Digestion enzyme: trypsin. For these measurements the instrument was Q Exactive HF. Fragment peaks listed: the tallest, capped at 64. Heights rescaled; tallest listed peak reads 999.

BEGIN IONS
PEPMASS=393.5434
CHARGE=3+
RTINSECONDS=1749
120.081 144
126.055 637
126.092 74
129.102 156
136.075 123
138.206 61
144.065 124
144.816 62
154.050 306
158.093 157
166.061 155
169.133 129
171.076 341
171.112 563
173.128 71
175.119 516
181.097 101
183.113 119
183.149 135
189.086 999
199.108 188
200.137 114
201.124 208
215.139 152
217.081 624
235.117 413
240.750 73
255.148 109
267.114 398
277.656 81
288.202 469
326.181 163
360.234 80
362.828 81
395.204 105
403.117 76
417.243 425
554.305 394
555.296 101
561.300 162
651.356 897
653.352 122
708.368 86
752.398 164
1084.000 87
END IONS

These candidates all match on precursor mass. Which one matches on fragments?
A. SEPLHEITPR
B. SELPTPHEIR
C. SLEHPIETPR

The answer is B, SELPTPHEIR. Per candidate, the matched b and y ions number 3 for A, 9 for B and 2 for C.

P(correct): 0.99
Annotation:
mz,ion
189.086,a2
651.356,y5
217.081,b2
171.112,int(PT-CO)
175.119,y1
288.202,y2
417.243,y3
235.117,int(PH)
554.305,y4
199.108,int(PT)
752.398,y6
326.181,y5^2
158.093,y1-NH3
181.097,int(PT-H2O)
277.656,y4^2